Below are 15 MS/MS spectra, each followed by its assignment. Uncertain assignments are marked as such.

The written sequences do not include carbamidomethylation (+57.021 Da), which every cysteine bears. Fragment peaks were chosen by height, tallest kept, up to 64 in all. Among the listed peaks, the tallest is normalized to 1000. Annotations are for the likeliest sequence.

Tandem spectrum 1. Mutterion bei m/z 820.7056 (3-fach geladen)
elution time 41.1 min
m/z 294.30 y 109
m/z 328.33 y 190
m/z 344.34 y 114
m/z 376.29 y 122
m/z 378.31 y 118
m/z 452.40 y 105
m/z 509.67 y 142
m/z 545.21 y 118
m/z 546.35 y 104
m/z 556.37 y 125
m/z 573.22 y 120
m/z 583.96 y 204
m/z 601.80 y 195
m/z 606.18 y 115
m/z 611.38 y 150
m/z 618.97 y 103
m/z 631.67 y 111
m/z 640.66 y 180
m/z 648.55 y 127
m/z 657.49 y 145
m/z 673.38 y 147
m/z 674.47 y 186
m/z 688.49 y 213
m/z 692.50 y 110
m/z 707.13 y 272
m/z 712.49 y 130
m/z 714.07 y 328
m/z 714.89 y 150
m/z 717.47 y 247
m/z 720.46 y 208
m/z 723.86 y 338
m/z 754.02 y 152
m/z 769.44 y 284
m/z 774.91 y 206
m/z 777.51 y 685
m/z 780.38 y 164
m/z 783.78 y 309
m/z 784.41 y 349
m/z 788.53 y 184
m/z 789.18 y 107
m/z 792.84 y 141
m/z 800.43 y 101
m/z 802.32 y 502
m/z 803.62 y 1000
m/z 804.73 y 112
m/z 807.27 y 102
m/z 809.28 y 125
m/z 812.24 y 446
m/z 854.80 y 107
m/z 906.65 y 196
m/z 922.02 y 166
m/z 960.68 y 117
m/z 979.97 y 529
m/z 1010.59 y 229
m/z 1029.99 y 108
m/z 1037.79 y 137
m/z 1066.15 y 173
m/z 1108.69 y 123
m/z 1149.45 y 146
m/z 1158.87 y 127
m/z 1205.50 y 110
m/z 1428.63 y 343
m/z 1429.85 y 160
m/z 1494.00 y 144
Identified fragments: -
Suggested sequence: none found
Observed mass: 2459.095 Da

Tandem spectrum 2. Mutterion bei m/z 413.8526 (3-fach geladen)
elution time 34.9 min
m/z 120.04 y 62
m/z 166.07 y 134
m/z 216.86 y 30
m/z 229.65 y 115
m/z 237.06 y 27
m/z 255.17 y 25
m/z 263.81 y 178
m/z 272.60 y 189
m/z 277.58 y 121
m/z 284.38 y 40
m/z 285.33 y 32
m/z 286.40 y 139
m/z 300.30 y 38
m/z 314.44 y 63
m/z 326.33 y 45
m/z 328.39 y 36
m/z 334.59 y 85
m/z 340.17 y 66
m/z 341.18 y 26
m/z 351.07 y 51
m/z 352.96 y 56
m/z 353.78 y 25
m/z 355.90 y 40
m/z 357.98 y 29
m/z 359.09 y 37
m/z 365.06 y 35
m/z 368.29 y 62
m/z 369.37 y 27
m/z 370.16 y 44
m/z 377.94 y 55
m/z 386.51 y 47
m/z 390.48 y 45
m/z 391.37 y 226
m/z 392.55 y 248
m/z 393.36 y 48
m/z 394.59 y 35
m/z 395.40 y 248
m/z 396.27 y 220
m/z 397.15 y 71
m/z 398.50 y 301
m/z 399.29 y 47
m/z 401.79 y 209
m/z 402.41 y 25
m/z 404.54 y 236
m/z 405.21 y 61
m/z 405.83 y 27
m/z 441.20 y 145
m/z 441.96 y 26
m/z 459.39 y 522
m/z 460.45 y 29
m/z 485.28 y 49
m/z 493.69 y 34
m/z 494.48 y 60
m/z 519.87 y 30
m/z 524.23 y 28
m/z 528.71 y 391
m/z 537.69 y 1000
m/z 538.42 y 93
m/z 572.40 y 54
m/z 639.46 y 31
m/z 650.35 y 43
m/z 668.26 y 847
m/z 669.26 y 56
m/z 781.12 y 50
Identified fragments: -
Suggested sequence: no peptide assigned
Observed mass: 1238.536 Da

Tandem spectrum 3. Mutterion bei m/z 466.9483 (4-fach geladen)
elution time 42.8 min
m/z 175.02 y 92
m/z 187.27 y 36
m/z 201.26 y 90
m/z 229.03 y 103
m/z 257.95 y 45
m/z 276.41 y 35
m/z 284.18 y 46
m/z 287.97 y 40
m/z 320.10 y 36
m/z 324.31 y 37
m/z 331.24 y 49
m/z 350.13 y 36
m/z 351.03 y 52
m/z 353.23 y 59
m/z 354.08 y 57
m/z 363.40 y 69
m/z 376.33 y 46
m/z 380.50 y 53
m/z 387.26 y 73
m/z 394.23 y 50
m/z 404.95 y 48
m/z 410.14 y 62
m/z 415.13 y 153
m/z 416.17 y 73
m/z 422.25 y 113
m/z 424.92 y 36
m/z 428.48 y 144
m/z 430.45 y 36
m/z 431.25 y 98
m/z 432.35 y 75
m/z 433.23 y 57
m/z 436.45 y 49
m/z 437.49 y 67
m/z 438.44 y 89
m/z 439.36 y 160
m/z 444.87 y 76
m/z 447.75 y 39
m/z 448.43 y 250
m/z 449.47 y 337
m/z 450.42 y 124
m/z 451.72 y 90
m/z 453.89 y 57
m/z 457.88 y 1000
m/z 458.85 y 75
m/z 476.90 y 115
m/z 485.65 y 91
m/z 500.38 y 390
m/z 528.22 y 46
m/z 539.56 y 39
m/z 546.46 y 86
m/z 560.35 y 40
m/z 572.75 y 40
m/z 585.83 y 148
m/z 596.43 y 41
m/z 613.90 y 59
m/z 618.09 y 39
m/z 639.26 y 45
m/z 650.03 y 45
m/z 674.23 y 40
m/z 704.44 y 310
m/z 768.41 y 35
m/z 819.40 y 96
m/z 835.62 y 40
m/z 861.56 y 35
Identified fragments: -
Suggested sequence: none found
Observed mass: 1863.764 Da

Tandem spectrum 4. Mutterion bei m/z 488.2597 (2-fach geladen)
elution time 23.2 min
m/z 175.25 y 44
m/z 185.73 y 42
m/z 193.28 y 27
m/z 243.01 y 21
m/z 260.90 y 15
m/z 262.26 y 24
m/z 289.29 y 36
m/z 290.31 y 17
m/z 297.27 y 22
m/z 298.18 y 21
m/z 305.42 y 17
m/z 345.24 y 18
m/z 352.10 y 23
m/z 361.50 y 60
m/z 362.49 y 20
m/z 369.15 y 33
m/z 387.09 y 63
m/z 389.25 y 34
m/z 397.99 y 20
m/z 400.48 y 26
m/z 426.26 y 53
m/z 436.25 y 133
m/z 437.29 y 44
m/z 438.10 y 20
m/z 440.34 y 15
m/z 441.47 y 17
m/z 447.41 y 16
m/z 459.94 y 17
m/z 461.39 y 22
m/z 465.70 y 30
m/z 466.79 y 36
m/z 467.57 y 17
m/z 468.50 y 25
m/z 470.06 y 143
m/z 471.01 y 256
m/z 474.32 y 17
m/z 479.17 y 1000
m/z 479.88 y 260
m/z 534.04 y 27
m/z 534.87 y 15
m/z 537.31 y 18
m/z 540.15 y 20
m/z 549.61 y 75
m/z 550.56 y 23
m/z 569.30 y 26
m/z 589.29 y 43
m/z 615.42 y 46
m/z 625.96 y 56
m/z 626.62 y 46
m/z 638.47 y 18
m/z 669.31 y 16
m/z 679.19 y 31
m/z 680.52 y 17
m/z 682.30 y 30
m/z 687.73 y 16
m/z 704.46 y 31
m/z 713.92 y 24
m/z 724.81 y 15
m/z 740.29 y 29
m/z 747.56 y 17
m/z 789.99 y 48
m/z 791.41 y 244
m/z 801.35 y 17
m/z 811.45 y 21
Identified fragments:
- 175.25: y1
- 262.26: y2
- 361.50: y3
- 589.29: y5
- 704.46: y6
- 791.41: y7
- 615.42: b6
- 479.17: precursor-H2O^2+
- 362.49: y3 M+1
Suggested sequence: ALSDVEVSR (prob. 0.65)
Observed mass: 974.505 Da

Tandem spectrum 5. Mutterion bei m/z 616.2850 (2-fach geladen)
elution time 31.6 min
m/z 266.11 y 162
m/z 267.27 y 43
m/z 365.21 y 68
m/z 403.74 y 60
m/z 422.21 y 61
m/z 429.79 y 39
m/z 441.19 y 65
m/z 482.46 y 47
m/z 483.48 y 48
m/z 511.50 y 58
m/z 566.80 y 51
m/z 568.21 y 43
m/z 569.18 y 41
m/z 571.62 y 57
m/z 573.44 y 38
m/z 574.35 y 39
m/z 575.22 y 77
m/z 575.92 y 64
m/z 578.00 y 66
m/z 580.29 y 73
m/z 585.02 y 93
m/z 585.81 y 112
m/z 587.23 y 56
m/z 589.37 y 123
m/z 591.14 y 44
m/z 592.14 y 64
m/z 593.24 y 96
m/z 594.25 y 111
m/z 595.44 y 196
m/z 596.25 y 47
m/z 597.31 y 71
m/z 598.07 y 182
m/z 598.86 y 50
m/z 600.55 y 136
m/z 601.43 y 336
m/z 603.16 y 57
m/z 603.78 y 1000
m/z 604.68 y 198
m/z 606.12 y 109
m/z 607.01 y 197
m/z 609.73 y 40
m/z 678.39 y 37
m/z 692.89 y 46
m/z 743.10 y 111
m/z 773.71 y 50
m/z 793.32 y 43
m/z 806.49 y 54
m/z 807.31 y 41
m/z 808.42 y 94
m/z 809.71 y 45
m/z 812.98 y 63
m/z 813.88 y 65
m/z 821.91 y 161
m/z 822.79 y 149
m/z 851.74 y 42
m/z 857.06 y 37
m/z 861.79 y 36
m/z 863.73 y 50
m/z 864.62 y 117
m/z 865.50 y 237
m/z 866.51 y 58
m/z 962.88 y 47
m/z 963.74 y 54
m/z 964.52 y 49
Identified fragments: -
Suggested sequence: not identified
Observed mass: 1230.555 Da

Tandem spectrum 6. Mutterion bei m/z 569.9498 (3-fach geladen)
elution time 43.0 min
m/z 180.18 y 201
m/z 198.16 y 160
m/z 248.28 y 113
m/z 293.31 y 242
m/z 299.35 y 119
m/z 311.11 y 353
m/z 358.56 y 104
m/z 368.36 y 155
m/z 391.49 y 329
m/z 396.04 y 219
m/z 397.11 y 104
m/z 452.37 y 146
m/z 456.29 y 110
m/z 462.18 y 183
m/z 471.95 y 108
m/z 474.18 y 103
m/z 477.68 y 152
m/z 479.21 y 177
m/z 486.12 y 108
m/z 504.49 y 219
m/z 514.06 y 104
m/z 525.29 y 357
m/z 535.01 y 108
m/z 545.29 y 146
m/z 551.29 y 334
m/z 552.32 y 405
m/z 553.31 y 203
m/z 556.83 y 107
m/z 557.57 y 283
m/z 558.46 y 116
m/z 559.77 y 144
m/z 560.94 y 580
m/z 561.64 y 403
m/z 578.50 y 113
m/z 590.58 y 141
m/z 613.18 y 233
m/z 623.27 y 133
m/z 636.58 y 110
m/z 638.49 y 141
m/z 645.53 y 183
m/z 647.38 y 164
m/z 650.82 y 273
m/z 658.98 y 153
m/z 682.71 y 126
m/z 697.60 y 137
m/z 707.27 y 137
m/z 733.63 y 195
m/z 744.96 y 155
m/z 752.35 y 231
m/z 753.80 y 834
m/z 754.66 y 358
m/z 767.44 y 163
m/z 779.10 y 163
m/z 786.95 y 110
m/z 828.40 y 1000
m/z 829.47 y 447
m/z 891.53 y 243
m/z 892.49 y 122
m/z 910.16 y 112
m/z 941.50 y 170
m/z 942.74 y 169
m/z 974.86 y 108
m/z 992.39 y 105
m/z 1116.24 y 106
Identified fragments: -
Suggested sequence: no confident match
Observed mass: 1706.828 Da

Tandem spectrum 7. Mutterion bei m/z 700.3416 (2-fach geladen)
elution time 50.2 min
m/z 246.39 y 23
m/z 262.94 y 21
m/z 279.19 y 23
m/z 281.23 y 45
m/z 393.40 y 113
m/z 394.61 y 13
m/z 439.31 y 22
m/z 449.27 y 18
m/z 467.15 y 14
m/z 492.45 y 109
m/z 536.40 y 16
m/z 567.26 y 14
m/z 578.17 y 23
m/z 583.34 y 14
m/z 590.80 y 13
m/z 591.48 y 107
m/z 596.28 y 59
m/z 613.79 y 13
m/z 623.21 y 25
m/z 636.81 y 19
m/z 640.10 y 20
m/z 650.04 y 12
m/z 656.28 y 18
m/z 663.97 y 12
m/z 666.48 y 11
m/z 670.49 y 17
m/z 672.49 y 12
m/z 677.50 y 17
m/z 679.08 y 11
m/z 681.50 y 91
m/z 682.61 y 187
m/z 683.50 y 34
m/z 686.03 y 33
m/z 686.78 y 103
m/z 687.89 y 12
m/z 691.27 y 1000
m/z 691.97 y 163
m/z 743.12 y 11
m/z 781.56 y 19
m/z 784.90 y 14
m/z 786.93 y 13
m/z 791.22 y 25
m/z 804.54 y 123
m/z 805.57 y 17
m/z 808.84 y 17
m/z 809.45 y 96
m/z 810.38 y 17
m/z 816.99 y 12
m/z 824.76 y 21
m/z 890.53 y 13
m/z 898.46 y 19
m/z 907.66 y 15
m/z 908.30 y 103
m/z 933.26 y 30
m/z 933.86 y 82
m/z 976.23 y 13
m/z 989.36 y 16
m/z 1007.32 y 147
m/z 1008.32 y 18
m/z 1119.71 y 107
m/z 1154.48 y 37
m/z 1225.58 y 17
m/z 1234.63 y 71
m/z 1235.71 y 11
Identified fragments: -
Suggested sequence: no reliable match
Observed mass: 1398.669 Da

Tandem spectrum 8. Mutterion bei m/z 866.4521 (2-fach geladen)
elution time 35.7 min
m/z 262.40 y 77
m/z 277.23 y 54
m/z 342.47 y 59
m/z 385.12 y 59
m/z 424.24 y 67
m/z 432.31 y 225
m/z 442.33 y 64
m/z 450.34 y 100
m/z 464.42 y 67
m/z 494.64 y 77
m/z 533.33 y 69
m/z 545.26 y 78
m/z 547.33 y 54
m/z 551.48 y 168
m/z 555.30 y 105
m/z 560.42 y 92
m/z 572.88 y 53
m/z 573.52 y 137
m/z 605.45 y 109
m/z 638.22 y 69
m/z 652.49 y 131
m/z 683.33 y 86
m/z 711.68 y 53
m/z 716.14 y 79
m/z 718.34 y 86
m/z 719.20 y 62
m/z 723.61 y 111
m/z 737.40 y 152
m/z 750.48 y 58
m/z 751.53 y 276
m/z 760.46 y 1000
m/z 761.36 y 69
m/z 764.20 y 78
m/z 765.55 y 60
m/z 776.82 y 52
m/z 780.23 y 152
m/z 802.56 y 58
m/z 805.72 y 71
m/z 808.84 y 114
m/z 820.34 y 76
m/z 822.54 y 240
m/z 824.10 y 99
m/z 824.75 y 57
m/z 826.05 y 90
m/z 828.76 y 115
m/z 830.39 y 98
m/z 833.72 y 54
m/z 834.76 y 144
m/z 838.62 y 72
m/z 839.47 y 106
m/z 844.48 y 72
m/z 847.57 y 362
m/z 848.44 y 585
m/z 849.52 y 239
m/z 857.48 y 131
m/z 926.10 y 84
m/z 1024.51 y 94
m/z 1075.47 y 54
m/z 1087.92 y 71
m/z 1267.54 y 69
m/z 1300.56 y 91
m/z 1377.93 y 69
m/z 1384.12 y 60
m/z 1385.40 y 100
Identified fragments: -
Suggested sequence: unknown
Observed mass: 1730.890 Da

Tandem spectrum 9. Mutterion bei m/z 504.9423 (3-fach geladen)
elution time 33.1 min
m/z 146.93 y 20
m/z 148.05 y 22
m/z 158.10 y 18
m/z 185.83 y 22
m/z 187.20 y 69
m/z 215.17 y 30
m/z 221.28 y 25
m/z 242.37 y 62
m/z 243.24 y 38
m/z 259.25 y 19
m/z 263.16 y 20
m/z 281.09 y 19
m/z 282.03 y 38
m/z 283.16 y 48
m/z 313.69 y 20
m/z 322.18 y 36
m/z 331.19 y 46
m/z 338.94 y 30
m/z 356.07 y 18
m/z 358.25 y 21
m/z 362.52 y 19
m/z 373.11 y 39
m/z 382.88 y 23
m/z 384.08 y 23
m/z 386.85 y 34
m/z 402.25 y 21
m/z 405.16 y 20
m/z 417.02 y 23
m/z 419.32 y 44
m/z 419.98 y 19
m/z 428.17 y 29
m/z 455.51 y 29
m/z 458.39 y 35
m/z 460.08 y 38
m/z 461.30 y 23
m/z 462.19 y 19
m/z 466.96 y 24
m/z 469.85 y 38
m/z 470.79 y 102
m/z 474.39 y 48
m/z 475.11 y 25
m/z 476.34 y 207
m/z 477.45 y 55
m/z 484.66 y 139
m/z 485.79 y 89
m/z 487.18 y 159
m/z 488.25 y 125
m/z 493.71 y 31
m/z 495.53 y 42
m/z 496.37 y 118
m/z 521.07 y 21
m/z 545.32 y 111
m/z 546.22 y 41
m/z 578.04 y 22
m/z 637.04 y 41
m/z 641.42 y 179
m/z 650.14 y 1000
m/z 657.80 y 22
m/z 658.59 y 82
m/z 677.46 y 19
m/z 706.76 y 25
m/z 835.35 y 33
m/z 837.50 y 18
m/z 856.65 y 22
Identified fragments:
- 474.39: y4
- 545.32: y5
- 658.59: y6
- 650.14: y12^2+
- 215.17: b2
- 484.66: b9^2+
- 578.04: b11^2+
- 187.20: a2
- 546.22: y5 M+1
Suggested sequence: TLGRPDSQLADAIR (prob. 0.90)
PTMs: none
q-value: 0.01
Observed mass: 1511.805 Da

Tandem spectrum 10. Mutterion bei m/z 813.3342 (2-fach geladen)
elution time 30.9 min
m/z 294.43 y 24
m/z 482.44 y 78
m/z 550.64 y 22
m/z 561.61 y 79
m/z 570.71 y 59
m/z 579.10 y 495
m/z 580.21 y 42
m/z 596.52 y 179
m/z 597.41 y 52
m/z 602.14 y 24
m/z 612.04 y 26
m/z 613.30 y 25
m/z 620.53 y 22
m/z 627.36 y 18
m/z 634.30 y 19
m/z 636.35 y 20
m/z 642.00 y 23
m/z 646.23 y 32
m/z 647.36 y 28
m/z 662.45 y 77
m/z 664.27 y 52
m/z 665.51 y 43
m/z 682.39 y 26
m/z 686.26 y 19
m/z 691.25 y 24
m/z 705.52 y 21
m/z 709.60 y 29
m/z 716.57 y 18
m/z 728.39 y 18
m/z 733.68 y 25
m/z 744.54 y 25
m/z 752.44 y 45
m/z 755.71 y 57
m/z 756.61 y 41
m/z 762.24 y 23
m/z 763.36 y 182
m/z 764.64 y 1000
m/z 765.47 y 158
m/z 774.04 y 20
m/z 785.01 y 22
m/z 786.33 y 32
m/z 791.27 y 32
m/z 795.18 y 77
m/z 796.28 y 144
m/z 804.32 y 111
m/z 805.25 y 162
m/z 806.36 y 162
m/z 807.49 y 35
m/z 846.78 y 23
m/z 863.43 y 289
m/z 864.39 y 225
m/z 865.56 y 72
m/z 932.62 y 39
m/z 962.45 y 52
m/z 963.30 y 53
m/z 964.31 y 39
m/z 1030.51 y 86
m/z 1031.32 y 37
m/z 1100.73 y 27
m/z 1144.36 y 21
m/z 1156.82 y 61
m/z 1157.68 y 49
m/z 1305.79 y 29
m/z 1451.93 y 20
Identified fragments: -
Suggested sequence: unknown
Observed mass: 1624.654 Da

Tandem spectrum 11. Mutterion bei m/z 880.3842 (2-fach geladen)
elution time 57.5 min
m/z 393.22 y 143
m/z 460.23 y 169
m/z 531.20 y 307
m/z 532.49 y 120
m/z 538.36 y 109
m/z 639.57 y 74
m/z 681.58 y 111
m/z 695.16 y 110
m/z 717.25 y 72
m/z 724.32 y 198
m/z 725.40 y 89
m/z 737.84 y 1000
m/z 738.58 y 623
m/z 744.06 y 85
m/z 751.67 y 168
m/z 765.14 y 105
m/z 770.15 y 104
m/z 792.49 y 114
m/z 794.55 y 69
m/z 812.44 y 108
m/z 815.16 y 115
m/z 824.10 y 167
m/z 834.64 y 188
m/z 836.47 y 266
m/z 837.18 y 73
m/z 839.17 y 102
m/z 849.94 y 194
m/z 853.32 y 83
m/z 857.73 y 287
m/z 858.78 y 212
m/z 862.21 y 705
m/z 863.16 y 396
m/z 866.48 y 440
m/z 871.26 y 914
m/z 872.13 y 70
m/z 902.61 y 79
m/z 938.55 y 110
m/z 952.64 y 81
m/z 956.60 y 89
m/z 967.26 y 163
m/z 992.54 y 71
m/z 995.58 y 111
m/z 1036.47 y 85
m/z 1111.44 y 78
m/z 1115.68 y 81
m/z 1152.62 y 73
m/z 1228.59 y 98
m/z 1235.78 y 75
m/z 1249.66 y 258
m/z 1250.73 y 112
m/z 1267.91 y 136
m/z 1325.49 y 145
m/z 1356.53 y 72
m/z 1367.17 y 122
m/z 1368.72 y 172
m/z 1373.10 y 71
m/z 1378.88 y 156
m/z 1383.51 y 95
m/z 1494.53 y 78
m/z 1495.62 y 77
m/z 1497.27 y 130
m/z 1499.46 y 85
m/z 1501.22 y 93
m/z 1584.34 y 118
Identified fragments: -
Suggested sequence: no reliable match
Observed mass: 1758.754 Da

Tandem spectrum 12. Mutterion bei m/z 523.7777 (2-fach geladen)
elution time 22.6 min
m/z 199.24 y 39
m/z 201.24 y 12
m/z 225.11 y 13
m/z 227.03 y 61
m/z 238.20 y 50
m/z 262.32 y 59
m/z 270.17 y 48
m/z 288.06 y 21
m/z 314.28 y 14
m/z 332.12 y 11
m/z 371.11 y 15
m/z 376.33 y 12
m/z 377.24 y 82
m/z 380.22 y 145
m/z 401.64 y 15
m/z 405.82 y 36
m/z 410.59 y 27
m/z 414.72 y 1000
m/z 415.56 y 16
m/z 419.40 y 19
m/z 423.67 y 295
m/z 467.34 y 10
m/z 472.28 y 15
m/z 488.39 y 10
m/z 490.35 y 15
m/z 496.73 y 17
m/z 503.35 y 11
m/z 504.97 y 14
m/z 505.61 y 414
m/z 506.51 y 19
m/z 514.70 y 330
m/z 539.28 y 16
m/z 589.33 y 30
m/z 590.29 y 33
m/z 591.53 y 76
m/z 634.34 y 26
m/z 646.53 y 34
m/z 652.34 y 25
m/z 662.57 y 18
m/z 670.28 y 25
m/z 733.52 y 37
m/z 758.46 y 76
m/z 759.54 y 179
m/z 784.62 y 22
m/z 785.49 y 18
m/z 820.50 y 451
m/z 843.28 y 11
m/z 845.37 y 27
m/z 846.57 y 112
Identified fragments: -
Suggested sequence: unidentified
Observed mass: 1045.541 Da

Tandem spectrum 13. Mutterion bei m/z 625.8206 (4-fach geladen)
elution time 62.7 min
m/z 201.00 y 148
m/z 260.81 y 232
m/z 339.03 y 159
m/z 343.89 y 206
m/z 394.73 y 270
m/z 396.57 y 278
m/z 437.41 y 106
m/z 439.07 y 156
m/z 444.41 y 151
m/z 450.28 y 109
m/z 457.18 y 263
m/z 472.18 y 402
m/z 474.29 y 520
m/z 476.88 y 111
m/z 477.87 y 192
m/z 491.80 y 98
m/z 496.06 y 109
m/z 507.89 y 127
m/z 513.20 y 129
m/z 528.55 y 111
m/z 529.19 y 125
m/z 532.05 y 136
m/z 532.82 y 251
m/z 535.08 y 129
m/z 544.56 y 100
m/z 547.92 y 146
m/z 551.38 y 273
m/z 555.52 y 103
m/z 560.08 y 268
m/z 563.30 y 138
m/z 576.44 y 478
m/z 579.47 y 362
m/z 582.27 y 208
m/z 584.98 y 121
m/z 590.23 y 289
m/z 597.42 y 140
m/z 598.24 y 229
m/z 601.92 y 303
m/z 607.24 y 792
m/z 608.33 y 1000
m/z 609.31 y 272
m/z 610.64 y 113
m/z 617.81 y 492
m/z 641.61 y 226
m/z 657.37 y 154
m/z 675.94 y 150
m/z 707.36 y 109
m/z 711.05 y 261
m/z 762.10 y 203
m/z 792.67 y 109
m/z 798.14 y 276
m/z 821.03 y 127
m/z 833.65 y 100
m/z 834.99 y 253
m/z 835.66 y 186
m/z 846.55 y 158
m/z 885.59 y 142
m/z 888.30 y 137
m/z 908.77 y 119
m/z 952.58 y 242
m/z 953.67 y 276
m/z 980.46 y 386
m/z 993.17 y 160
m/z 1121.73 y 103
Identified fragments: -
Suggested sequence: no peptide assigned
Observed mass: 2499.253 Da

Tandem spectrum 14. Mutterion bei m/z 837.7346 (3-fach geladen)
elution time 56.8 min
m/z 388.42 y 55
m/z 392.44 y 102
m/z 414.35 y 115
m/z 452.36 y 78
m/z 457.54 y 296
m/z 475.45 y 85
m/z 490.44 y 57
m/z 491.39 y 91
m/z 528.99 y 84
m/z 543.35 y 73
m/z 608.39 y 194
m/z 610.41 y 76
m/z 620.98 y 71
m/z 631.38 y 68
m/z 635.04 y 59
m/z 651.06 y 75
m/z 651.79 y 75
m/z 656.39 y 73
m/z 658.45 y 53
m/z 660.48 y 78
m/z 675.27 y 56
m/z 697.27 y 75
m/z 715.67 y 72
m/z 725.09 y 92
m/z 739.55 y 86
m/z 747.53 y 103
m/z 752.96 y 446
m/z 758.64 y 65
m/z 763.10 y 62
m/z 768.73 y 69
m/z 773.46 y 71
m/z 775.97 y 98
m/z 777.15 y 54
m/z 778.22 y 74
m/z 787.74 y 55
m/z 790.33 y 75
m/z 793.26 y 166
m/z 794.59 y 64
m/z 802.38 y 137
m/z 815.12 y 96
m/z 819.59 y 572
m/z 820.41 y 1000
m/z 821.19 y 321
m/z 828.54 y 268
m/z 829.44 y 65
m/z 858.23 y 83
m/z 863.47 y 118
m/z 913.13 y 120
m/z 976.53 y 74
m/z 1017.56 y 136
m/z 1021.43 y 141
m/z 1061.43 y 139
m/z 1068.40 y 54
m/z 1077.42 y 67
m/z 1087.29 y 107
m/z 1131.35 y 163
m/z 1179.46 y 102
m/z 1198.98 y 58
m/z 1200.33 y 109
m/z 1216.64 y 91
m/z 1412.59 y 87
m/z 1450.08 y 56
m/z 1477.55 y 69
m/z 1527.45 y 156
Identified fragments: -
Suggested sequence: no reliable match
Observed mass: 2510.182 Da

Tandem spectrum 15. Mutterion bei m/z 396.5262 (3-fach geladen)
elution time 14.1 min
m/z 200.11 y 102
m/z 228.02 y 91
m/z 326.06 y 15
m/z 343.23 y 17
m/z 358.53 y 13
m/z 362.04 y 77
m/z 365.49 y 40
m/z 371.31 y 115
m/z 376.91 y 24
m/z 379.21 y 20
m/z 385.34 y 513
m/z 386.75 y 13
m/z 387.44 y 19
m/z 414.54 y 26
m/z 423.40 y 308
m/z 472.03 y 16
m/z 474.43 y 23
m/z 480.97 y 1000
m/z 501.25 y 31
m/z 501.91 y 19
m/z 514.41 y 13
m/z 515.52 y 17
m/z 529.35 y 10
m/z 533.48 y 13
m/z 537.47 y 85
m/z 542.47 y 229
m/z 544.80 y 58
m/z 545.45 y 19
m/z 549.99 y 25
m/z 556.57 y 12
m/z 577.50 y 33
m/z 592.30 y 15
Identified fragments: -
Suggested sequence: no reliable match
Observed mass: 1186.557 Da

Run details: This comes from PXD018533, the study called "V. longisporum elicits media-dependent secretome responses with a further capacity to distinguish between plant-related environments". The sample analysed here came from Verticillium longisporum. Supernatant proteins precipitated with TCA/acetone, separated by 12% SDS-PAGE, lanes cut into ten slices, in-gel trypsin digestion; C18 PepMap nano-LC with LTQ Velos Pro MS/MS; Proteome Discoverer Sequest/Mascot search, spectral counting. Conditions of this sample: strain: Vl43; material: culture supernatant (exoproteome); medium: simulated xylem medium; time: 4 days in test medium after 4 days pre-culture. Peptides were generated by digestion with trypsin. The measurements used LTQ Orbitrap Velos as the mass spectrometer and CID for fragmentation. The fragment scans are low resolution (about ±0.5 m/z).